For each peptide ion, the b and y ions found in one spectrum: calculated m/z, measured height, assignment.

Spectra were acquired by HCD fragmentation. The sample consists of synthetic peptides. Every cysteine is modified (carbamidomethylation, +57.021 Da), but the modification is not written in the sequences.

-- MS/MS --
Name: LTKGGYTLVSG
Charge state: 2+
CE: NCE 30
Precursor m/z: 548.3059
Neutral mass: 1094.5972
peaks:
    163.071 = 999 <y2>
    215.139 = 130 <b2>
    262.140 = 140 <y3>
    343.234 = 20 <b3>
    361.198 = 50 <b7++>
    417.740 = 110 <b8++>
    457.277 = 10 <b5>
    467.274 = 40 <b9++>
    510.790 = 70 <b10++>
    620.340 = 310 <b6>
    721.388 = 400 <b7>
    834.472 = 839 <b8>
    881.473 = 50 <y9>
    933.540 = 250 <b9>
    982.520 = 30 <y10>

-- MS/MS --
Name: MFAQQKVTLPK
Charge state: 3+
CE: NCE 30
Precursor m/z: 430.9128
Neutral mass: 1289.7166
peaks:
    147.113 = 150 <y1>
    244.166 = 999 <y2>
    279.116 = 100 <b2>
    350.153 = 10 <b3>
    357.250 = 80 <y3>
    458.297 = 160 <y4>
    471.293 = 70 <y8++>
    506.811 = 539 <y9++>
    557.366 = 160 <y5>
    580.345 = 599 <y10++>
    685.461 = 150 <y6>
    813.519 = 190 <y7>
    941.578 = 70 <y8>
    1012.615 = 10 <y9>

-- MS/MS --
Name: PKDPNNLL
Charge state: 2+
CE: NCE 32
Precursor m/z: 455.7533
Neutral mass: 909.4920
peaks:
    132.102 = 350 <y1>
    226.155 = 200 <b2>
    245.186 = 220 <y2>
    276.642 = 100 <b5++>
    333.664 = 380 <b6++>
    341.182 = 380 <b3>
    390.206 = 180 <b7++>
    552.278 = 380 <b5>
    570.325 = 40 <y5>
    666.321 = 999 <b6>
    779.405 = 200 <b7>
    813.446 = 80 <y7>

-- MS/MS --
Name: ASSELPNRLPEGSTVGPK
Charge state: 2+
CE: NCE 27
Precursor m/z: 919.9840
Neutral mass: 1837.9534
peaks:
    147.113 = 76 <y1>
    244.166 = 467 <y2>
    301.187 = 999 <y3>
    375.151 = 141 <b4>
    400.255 = 206 <y4>
    488.235 = 98 <b5>
    501.303 = 119 <y5>
    588.335 = 76 <y6>
    645.357 = 261 <y7>
    676.370 = 315 <y13++>
    732.912 = 923 <y14++>
    769.894 = 65 <b15++>
    797.433 = 87 <y15++>
    840.949 = 185 <y16++>
    846.931 = 43 <b17++>
    855.432 = 119 <b8>
    871.452 = 358 <y9>
    884.465 = 54 <y17++>
    968.516 = 348 <b9>
    984.536 = 119 <y10>
    1194.611 = 250 <b11>
    1251.633 = 54 <b12>
    1338.665 = 98 <b13>
    1351.733 = 423 <y13>
    1439.713 = 119 <b14>
    1538.781 = 684 <b15>
    1595.802 = 532 <b16>

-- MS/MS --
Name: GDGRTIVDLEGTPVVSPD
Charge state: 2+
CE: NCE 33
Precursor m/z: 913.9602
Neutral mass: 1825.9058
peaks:
    134.045 = 10 <y1>
    231.098 = 999 <y2>
    318.130 = 380 <y3>
    386.178 = 20 <b4>
    417.198 = 10 <y4>
    464.248 = 10 <b9++>
    487.226 = 10 <b5>
    528.770 = 20 <b10++>
    557.280 = 20 <b11++>
    600.310 = 30 <b6>
    607.804 = 20 <b12++>
    613.319 = 90 <y6>
    656.331 = 30 <b13++>
    699.378 = 70 <b7>
    814.405 = 190 <b8>
    927.489 = 50 <b9>
    1056.532 = 110 <b10>
    1113.553 = 50 <b11>
    1214.601 = 220 <b12>
    1410.722 = 100 <b14>
    1509.791 = 110 <b15>
    1596.823 = 90 <b16>
    1597.843 = 40 <y15>

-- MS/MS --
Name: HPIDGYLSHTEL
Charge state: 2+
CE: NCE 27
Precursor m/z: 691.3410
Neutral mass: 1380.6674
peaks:
    132.102 = 110 <y1>
    235.119 = 859 <b2>
    362.192 = 130 <y3>
    463.230 = 200 <b4>
    499.251 = 280 <y4>
    510.749 = 340 <b9++>
    561.272 = 509 <b10++>
    622.812 = 769 <y11++>
    625.794 = 999 <b11++>
    796.399 = 140 <b7>
    883.431 = 390 <b8>
    919.452 = 160 <y8>
    1020.490 = 110 <b9>
    1034.479 = 360 <y9>
    1147.563 = 430 <y10>
    1244.616 = 440 <y11>

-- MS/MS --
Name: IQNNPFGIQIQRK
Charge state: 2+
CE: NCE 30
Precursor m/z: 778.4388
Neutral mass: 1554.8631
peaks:
    147.113 = 70 <y1>
    242.150 = 410 <b2>
    303.214 = 80 <y2>
    356.193 = 150 <b3>
    431.272 = 140 <y3>
    470.236 = 190 <b4>
    543.825 = 280 <y9++>
    600.846 = 160 <y10++>
    657.867 = 240 <y11++>
    672.415 = 340 <y5>
    721.897 = 210 <y12++>
    771.378 = 60 <b7>
    785.499 = 120 <y6>
    842.521 = 340 <y7>
    989.589 = 180 <y8>
    1012.521 = 80 <b9>
    1086.642 = 999 <y9>
    1200.685 = 200 <y10>
    1314.728 = 529 <y11>

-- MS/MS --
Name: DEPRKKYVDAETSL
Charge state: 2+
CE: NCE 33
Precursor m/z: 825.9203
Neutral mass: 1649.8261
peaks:
    132.102 = 370 <y1>
    219.134 = 999 <y2>
    245.077 = 460 <b2>
    320.182 = 140 <y3>
    459.246 = 100 <b7++>
    498.231 = 220 <b4>
    508.780 = 250 <b8++>
    566.293 = 240 <b9++>
    601.812 = 320 <b10++>
    626.326 = 190 <b5>
    666.333 = 420 <b11++>
    716.857 = 270 <b12++>
    754.421 = 340 <b6>
    760.373 = 90 <b13++>

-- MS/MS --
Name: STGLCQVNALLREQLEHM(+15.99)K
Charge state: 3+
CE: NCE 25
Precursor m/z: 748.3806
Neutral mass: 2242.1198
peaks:
    189.087 = 108 <b2>
    246.108 = 108 <b3>
    359.193 = 81 <b4>
    519.223 = 27 <b5>
    543.772 = 27 <y8++>
    600.314 = 27 <y9++>
    656.856 = 27 <y10++>
    692.374 = 54 <y11++>
    749.396 = 270 <y12++>
    798.930 = 243 <y13++>
    862.959 = 351 <y14++>
    942.975 = 999 <y15++>
    999.517 = 81 <y16++>
    1028.027 = 513 <y17++>

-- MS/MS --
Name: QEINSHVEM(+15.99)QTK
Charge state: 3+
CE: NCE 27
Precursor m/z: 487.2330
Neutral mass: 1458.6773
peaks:
    147.113 = 44 <y1>
    248.160 = 22 <y2>
    258.108 = 44 <b2>
    444.716 = 178 <y7++>
    488.232 = 355 <y8++>
    523.254 = 44 <y4>
    545.253 = 999 <y9++>
    601.795 = 511 <y10++>
    652.297 = 133 <y5>
    666.317 = 89 <y11++>
    751.365 = 133 <y6>